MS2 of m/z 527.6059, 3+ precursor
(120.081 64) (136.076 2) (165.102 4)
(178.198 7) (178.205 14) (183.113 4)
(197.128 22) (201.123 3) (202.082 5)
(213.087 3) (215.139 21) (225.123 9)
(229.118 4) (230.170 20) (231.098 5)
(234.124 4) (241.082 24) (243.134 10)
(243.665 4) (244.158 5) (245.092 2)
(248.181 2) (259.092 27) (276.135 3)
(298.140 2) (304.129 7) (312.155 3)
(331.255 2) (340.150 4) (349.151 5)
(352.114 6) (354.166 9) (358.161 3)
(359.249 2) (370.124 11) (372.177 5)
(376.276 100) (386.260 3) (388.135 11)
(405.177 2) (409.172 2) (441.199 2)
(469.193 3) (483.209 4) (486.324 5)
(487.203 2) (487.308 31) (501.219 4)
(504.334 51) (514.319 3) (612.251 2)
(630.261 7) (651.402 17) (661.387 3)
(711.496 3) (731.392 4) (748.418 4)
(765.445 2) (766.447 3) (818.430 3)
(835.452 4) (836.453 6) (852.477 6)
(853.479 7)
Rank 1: ELEEEVSNFQK[TMT6plex]
Posterior probability: 0.99
Formula: C66[13C]4H110N15[15N]O25
Calculated monoisotopic mass: 1579.7933 Da
Error: +1.7 ppm
Cleavages seen: 9 of 10
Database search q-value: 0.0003
Protein match: Septin-11 (Septin11, Q8C1B7)
Organism: Mus musculus
Precursor neutral mass: 1579.796 Da
Order not fixed by the main ion series: E1-L2
Peak labels: {"376.276": "y(1)+ +K[TMT6plex]", "504.334": "y(2)+ +Q", "651.402": "y(3)+ +F", "765.445": "y(4)+ +N", "852.477": "y(5)+ +S", "243.134": "b(2)+ +EL", "372.177": "b(3)+ +E", "501.219": "b(4)+ +E", "630.261": "b(5)+ +E", "359.249": "y(1)-NH3+", "486.324": "y(2)-H2O+", "487.308": "y(2)-NH3+", "244.158": "y(2)-NH3++", "748.418": "y(4)-NH3+", "835.452": "y(5)-NH3+", "225.123": "b(2)-H2O+", "354.166": "b(3)-H2O+", "483.209": "b(4)-H2O+", "612.251": "b(5)-H2O+", "215.139": "a(2)+", "201.123": "internal EV-CO", "202.082": "internal SN", "229.118": "internal EV", "231.098": "internal EE-CO", "241.082": "internal EE-H2O", "259.092": "internal EE", "276.135": "internal FQ", "340.150": "internal EEV-H2O", "349.151": "internal SNF", "358.161": "internal EEV", "370.124": "internal EEE-H2O", "388.135": "internal EEE", "487.203": "internal EEEV", "120.081": "imm F", "230.170": "intact tag", "853.479": "y(5)+ isotope"}

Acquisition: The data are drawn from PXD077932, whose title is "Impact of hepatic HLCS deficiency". Derived from Mus musculus. Recorded for this sample: run type: fraction series; material: liver; genotype: Hlcs floxed; time: 24 h fasted; tmt mix: eGFP-injected control and iCre-injected Hlcs liver knockout; fraction: 4. For digestion, trypsin was used. Mass spectrometer Orbitrap Fusion Lumos, fragmentation HCD.